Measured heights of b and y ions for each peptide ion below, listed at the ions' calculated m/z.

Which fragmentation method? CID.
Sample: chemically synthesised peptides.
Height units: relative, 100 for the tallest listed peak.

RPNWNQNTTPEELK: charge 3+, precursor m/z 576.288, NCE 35
195.12 / 3 y3²⁺
254.16 / 21 b2
260.20 / 17 y2
308.17 / 15 y5²⁺
334.67 / 8 b5²⁺
358.69 / 12 y6²⁺
368.20 / 12 b3
389.24 / 9 y3
398.70 / 46 b6²⁺
409.22 / 4 y7²⁺
455.72 / 36 b7²⁺
466.24 / 15 y8²⁺
506.24 / 99 b8²⁺
518.28 / 13 y4
530.27 / 19 y9²⁺
556.77 / 87 b9²⁺
587.29 / 5 y10²⁺
605.29 / 5 b10²⁺
615.33 / 100 y5
668.33 / 18 b5
669.81 / 6 b11²⁺
680.33 / 9 y11²⁺
716.38 / 99 y6
734.33 / 18 b12²⁺
737.35 / 14 y12²⁺
785.88 / 6 y13²⁺
790.88 / 32 b13²⁺
796.38 / 26 b6
817.43 / 36 y7
910.43 / 15 b7
931.47 / 25 y8
1112.52 / 8 b9

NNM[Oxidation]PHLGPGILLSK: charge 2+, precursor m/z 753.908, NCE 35
229.09 / 5 b2
234.14 / 7 y2
347.23 / 10 y3
364.24 / 1 y7²⁺
376.13 / 16 b3
439.20 / 2 b8²⁺
449.29 / 1 y9²⁺
460.31 / 17 y4
473.18 / 2 b4
517.82 / 19 y10²⁺
524.26 / 3 b10²⁺
566.35 / 17 y11²⁺
573.40 / 3 y5
580.80 / 8 b11²⁺
610.24 / 22 b5
630.42 / 1 y6
637.34 / 6 b12²⁺
639.87 / 27 y12²⁺
680.86 / 6 b13²⁺
696.89 / 28 y13²⁺
723.32 / 40 b6
727.47 / 26 y7
780.35 / 12 b7
784.49 / 78 y8
877.40 / 1 b8
897.58 / 28 y9
934.42 / 2 b9
1034.64 / 9 y10
1047.50 / 20 b10
1131.69 / 100 y11
1160.59 / 18 b11
1273.67 / 26 b12
1278.72 / 3 y12
1360.70 / 7 b13

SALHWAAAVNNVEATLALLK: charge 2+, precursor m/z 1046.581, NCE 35
373.28 / 5 y3
409.22 / 18 b4
444.32 / 9 y4
511.26 / 1 b10²⁺
536.32 / 2 y10²⁺
557.40 / 6 y5
568.29 / 9 b11²⁺
593.35 / 1 y11²⁺
595.30 / 40 b5
617.82 / 3 b12²⁺
642.88 / 2 y12²⁺
658.45 / 9 y6
666.34 / 48 b6
678.40 / 2 y13²⁺
713.92 / 2 y14²⁺
729.49 / 16 y7
737.37 / 56 b7
749.44 / 4 y15²⁺
768.38 / 9 b15²⁺
808.41 / 62 b8
824.93 / 7 b16²⁺
842.48 / 9 y16²⁺
858.53 / 26 y8
860.44 / 10 b17²⁺
907.48 / 85 b9
911.00 / 80 y17²⁺
916.99 / 13 b18²⁺
957.60 / 16 y9
967.55 / 11 y18²⁺
973.53 / 18 b19²⁺
1003.07 / 9 y19²⁺
1021.52 / 21 b10
1071.64 / 19 y10
1135.56 / 11 b11
1185.68 / 100 y11
1234.63 / 17 b12
1284.75 / 66 y12
1355.79 / 80 y13
1363.68 / 13 b13
1426.83 / 64 y14
1434.71 / 10 b14
1497.86 / 77 y15
1535.76 / 5 b15
1648.84 / 5 b16
1683.94 / 35 y16
1719.88 / 7 b17
1821.00 / 1 y17
1832.97 / 5 b18
1946.05 / 2 b19

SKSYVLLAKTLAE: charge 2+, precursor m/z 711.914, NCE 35
216.13 / 1 b2
219.10 / 8 y2
303.17 / 8 b3
332.18 / 3 y3
373.23 / 2 y7²⁺
396.24 / 5 b7²⁺
433.23 / 7 y4
466.23 / 32 b4
479.30 / 2 y9²⁺
495.80 / 2 b9²⁺
546.33 / 9 b10²⁺
561.32 / 62 y5
565.30 / 54 b5
602.87 / 29 b11²⁺
604.35 / 3 y11²⁺
632.36 / 97 y6
638.39 / 62 b12²⁺
668.40 / 7 y12²⁺
678.38 / 55 b6
745.45 / 67 y7
791.47 / 78 b7
858.53 / 100 y8
862.50 / 85 b8
957.60 / 60 y9
990.60 / 22 b9
1091.65 / 15 b10
1120.66 / 42 y10
1204.73 / 20 b11
1207.69 / 1 y11
1275.77 / 12 b12
1335.79 / 1 y12

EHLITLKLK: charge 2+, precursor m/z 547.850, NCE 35
247.14 / 1 b4²⁺
251.19 / 2 y4²⁺
260.20 / 12 y2
267.11 / 38 b2
297.67 / 1 b5²⁺
354.21 / 1 b6²⁺
358.26 / 1 y6²⁺
380.19 / 51 b3
388.29 / 11 y3
414.80 / 1 y7²⁺
418.26 / 1 b7²⁺
474.80 / 9 b8²⁺
483.33 / 59 y8²⁺
493.28 / 16 b4
501.38 / 14 y4
594.32 / 3 b5
602.42 / 74 y5
707.41 / 8 b6
715.51 / 80 y6
828.59 / 100 y7
835.50 / 7 b7
948.59 / 17 b8
965.65 / 1 y8

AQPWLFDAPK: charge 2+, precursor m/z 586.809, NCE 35
200.10 / 12 b2
244.17 / 1 y2
289.15 / 1 y5²⁺
297.16 / 1 b3
315.20 / 2 y3
430.23 / 1 y4
438.73 / 1 y7²⁺
483.24 / 1 b4
487.26 / 100 y8²⁺
551.29 / 1 y9²⁺
577.30 / 6 y5
596.32 / 1 b5
690.38 / 2 y6
743.39 / 1 b6
858.41 / 2 b7
876.46 / 1 y7
929.45 / 1 b8
973.51 / 80 y8
1026.50 / 1 b9

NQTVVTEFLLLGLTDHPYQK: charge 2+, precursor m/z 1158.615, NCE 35
344.16 / 1 b3
438.23 / 5 y3
443.22 / 1 b4
535.29 / 25 y4
542.29 / 3 b5
586.31 / 1 y10²⁺
642.85 / 1 y11²⁺
643.34 / 1 b6
672.35 / 18 y5
699.39 / 1 y12²⁺
772.38 / 5 b7
787.37 / 8 y6
837.45 / 1 y14²⁺
888.42 / 25 y7
891.48 / 1 b16²⁺
919.45 / 5 b8
937.51 / 6 y16²⁺
940.00 / 1 b17²⁺
1001.51 / 17 y8
1021.53 / 1 b18²⁺
1032.54 / 10 b9
1058.53 / 100 y9
1085.56 / 2 b19²⁺
1101.59 / 3 y19²⁺
1145.62 / 8 b10
1171.61 / 35 y10
1258.70 / 12 b11
1284.69 / 35 y11
1315.73 / 9 b12
1397.78 / 19 y12
1428.81 / 5 b13
1529.86 / 2 b14
1544.85 / 21 y13
1644.88 / 2 b15
1673.89 / 9 y14
1774.94 / 20 y15
1781.94 / 22 b16
1874.01 / 17 y16
1879.00 / 1 b17
1973.07 / 2 y17

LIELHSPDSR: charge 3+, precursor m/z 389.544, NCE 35
131.58 / 1 y2²⁺
175.12 / 1 y1
189.09 / 1 y3²⁺
227.18 / 15 b2
237.62 / 1 y4²⁺
262.15 / 10 y2
281.14 / 1 y5²⁺
303.68 / 1 b5²⁺
347.20 / 2 b6²⁺
349.66 / 4 y6²⁺
356.22 / 1 b3
377.18 / 1 y3
406.21 / 4 y7²⁺
453.24 / 9 b8²⁺
469.30 / 1 b4
470.73 / 100 y8²⁺
474.23 / 3 y4
496.76 / 1 b9²⁺
527.27 / 11 y9²⁺
561.26 / 2 y5
606.36 / 1 b5
693.39 / 1 b6
698.32 / 1 y6
811.41 / 1 y7

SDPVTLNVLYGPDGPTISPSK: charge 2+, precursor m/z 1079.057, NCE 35
300.12 / 1 b3
331.20 / 4 y3
399.19 / 1 b4
418.23 / 18 y4
500.24 / 1 b5
528.27 / 1 y11²⁺
531.31 / 1 y5
609.80 / 1 y12²⁺
613.32 / 4 b6
632.36 / 2 y6
666.35 / 1 y13²⁺
715.88 / 1 y14²⁺
727.36 / 5 b7
729.41 / 4 y7
786.44 / 14 y8
826.43 / 22 b8
829.44 / 1 y16²⁺
901.46 / 2 y9
929.50 / 1 y18²⁺
939.51 / 24 b9
978.03 / 24 y19²⁺
998.52 / 42 y10
1035.54 / 5 y20²⁺
1055.54 / 100 y11
1102.58 / 33 b10
1159.60 / 19 b11
1218.60 / 45 y12
1256.65 / 1 b12
1331.68 / 40 y13
1371.68 / 6 b13
1428.70 / 2 b14
1430.75 / 8 y14
1525.75 / 1 b15
1544.80 / 16 y15
1626.80 / 2 b16
1657.88 / 2 y16
1739.89 / 27 b17
1758.93 / 4 y17
1826.92 / 10 b18
1858.00 / 1 y18

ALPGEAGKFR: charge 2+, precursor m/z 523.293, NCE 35
175.12 / 1 y1
185.13 / 1 b2
282.18 / 1 b3
289.67 / 1 y5²⁺
322.19 / 1 y2
339.20 / 1 b4
354.20 / 1 y6²⁺
362.70 / 1 b8²⁺
382.71 / 1 y7²⁺
431.23 / 100 y8²⁺
436.24 / 1 b9²⁺
450.28 / 1 y3
468.25 / 1 b5
487.77 / 1 y9²⁺
507.30 / 2 y4
539.28 / 1 b6
578.34 / 3 y5
596.30 / 1 b7
707.38 / 1 y6
724.40 / 1 b8
764.40 / 2 y7
861.46 / 8 y8
871.47 / 1 b9
974.54 / 1 y9

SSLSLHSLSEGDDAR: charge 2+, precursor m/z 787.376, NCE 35
246.16 / 26 y2
288.16 / 1 b3
361.18 / 12 y3
375.16 / 3 y7²⁺
375.19 / 3 b4
413.23 / 1 b8²⁺
475.21 / 1 y9²⁺
476.21 / 3 y4
488.27 / 3 b5
521.26 / 1 b10²⁺
533.23 / 20 y5
543.74 / 25 y10²⁺
600.29 / 10 y11²⁺
607.29 / 13 b12²⁺
625.33 / 33 b6
643.80 / 22 y12²⁺
662.27 / 12 y6
664.80 / 3 b13²⁺
700.32 / 14 b14²⁺
700.34 / 14 y13²⁺
712.36 / 18 b7
749.31 / 52 y7
825.45 / 17 b8
862.39 / 33 y8
912.48 / 9 b9
949.42 / 100 y9
1041.52 / 14 b10
1086.48 / 86 y10
1098.54 / 2 b11
1199.57 / 11 y11
1213.57 / 16 b12
1286.60 / 8 y12
1328.60 / 59 b13
1399.63 / 6 b14
1399.68 / 6 y13

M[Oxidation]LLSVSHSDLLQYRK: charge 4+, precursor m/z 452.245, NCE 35
147.11 / 1 y1
156.10 / 1 y3³⁺
198.78 / 1 y4³⁺
236.48 / 1 y5³⁺
261.13 / 3 b2
297.67 / 1 y4²⁺
303.21 / 1 y2
312.52 / 1 y7³⁺
354.21 / 1 y5²⁺
374.21 / 2 b3
387.21 / 4 y9³⁺
392.70 / 1 b7²⁺
410.76 / 3 y6²⁺
416.22 / 7 y10³⁺
436.22 / 100 b8²⁺
461.24 / 1 b4
466.28 / 1 y3
468.27 / 1 y7²⁺
478.26 / 16 y12³⁺
493.73 / 2 b9²⁺
511.79 / 3 y8²⁺
515.95 / 39 y13³⁺
553.65 / 6 y14³⁺
553.96 / 6 b14³⁺
560.31 / 1 b5
580.31 / 2 y9²⁺
594.34 / 2 y4
606.82 / 1 b11²⁺
623.83 / 3 y10²⁺
647.34 / 1 b6
673.36 / 2 y11²⁺
707.42 / 1 y5
752.38 / 1 b13²⁺
773.42 / 1 y13²⁺
784.40 / 1 b7
820.50 / 1 y6
829.96 / 1 y14²⁺
935.53 / 1 y7
986.46 / 1 b9
1099.55 / 1 b10

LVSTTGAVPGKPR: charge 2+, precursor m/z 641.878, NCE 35
213.16 / 3 b2
272.17 / 8 y2
300.19 / 1 b3
327.21 / 1 y6²⁺
391.24 / 1 y8²⁺
400.27 / 4 y3
401.24 / 1 b4
457.29 / 3 y4
492.29 / 6 y10²⁺
502.29 / 1 b5
506.30 / 1 b11²⁺
535.80 / 41 y11²⁺
554.34 / 100 y5
559.31 / 2 b6
585.34 / 6 y12²⁺
630.35 / 5 b7
653.41 / 15 y6
724.45 / 8 y7
729.41 / 8 b8
781.47 / 33 y8
826.47 / 1 b9
882.52 / 13 y9
883.49 / 6 b10
983.56 / 4 y10
1011.58 / 2 b11
1070.60 / 13 y11
1108.64 / 1 b12
1169.66 / 1 y12